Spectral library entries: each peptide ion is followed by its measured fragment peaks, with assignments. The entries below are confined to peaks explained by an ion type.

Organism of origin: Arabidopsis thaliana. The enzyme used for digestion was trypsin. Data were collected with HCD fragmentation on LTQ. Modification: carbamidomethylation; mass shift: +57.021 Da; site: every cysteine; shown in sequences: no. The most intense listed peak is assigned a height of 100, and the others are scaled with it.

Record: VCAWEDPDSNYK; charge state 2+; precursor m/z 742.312
129.102 [13%] (y1-H2O)
133.043 [11%] (Imm-C(cam))
136.075 [19%] (Imm-Y)
147.113 [16%] (y1)
159.091 [25%] (Imm-W)
204.080 [16%] (int(CA-CO))
232.075 [22%] (int(CA))
232.111 [26%] (a2)
258.123 [14%] (int(AW))
260.106 [90%] (b2)
331.142 [57%] (b3)
418.153 [12%] (int(CAW))
511.250 [25%] (y4)
723.328 [100%] (y6)
838.355 [34%] (y7)
967.397 [33%] (y8)
1153.477 [38%] (y9)
1224.514 [47%] (y10)
Confidence: secure